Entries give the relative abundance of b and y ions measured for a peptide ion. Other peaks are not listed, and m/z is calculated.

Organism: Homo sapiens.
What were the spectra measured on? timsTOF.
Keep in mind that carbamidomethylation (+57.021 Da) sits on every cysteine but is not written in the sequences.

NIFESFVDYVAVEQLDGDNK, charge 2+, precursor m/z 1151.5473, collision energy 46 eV
375.203: 5059 b3
504.245: 3794 b4
738.346: 8853 b6
789.374: 4253 y7
837.414: 3794 b7
918.416: 4368 y8
952.441: 3794 b8
1017.485: 4023 y9
1088.522: 5171 y10
1115.504: 6436 b9
1187.590: 10000 y11
1214.573: 4138 b10
1350.654: 5400 y12
1384.678: 5288 b12
1465.681: 3794 y13

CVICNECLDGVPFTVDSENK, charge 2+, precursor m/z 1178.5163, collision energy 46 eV
477.230: 8672 y4
533.221: 5312 b4
592.257: 8906 y5
647.264: 10000 b5
691.326: 4219 y6
776.307: 6172 b6
792.373: 2891 y7
1036.495: 6562 y9
1049.421: 5703 b8
1164.448: 3438 b9
1192.584: 5391 y11
1221.470: 5391 b10
1307.611: 9062 y12
1320.538: 3047 b11

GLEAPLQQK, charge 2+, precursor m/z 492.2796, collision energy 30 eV
275.171: 9839 y2
300.155: 9351 b3
371.193: 7236 b4
613.367: 4229 y5
684.404: 10000 y6
709.388: 7397 b7
813.446: 8130 y7

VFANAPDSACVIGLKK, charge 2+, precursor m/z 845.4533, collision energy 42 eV
432.224: 5000 b4
503.261: 9067 b5
558.397: 7710 y5
657.466: 5171 y6
715.341: 4661 b7
817.496: 3728 y7
975.566: 10000 y9
1187.645: 3813 y11
1372.725: 2881 y13

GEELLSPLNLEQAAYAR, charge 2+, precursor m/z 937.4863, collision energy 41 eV
246.156: 2045 y2
316.114: 6836 b3
409.219: 7085 y3
429.198: 6021 b4
480.257: 3474 y4
542.282: 10000 b5
551.294: 2101 y5
629.314: 6753 b6
679.352: 840 y6
726.367: 2354 b7
808.395: 2354 y7
839.451: 2101 b8
921.479: 1625 y8
953.494: 2269 b9
1035.522: 2045 y9
1066.578: 1232 b10
1148.606: 980 y10
1245.659: 4622 y11
1332.691: 3137 y12
1394.716: 897 b13
1445.775: 1569 y13
1465.753: 924 b14

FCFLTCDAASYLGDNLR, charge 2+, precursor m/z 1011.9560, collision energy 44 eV
288.203: 2094 y2
308.106: 3582 b2
455.175: 7490 b3
517.273: 2976 y4
568.259: 8047 b4
574.294: 3396 y5
669.307: 4744 b5
687.378: 8789 y6
829.337: 3674 b6
850.442: 10000 y7
937.474: 5537 y8
944.364: 7812 b7
1008.511: 4883 y9
1015.401: 1349 b8
1079.548: 3489 y10
1086.438: 2418 b9
1173.470: 1628 b10
1194.575: 2465 y11
1336.534: 1721 b11
1354.606: 2512 y12
1449.618: 3162 b12
1455.653: 4651 y13
1568.737: 2372 y14

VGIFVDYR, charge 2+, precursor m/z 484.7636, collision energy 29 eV
338.182: 6245 y2
417.250: 6299 b4
453.209: 2428 y3
552.278: 1503 y4
699.346: 10000 y5
812.430: 3469 y6
869.452: 3469 y7

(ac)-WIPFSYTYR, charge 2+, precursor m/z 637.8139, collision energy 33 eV
338.182: 5000 y2
439.230: 9521 y3
439.234: 9727 b3
586.302: 10000 b4
836.394: 7124 y6

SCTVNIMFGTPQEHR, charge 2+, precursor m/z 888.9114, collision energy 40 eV
248.070: 6948 b2
312.178: 7788 y2
349.118: 8320 b3
441.220: 8550 y3
448.186: 9849 b4
562.229: 3511 b5
666.332: 6182 y5
675.313: 8242 b6
767.379: 2900 y6
806.354: 3511 b7
824.401: 10000 y7
953.422: 4045 b8
971.469: 3970 y8
1010.443: 3970 b9
1102.510: 6182 y9
1111.491: 5112 b10
1215.594: 3206 y10
1329.637: 2671 y11

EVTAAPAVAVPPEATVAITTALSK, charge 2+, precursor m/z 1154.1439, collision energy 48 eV
330.166: 8433 b3
401.203: 4104 b4
472.240: 3433 b5
640.330: 4253 b7
739.398: 2612 b8
804.483: 3657 y8
810.436: 10000 b9
909.504: 10000 b10
1398.784: 3955 y14
1568.889: 3955 y16

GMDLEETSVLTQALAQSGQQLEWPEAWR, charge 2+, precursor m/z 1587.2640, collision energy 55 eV
432.235: 9102 y3
658.331: 6284 y5
844.410: 10000 y6
973.453: 8203 y7
1075.498: 9102 b10

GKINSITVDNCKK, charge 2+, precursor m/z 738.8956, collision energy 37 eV
275.208: 3640 y2
299.208: 4854 b3
413.251: 4758 b4
435.238: 1505 y3
500.283: 6650 b5
549.281: 9370 y4
613.367: 9468 b6
664.308: 6650 y5
714.414: 2427 b7
763.377: 3884 y6
813.483: 7378 b8
864.424: 10000 y7
928.510: 5776 b9
977.508: 4126 y8
1042.553: 5391 b10
1064.541: 1505 y9
1178.583: 3252 y10
1202.583: 2379 b11
1291.667: 6992 y11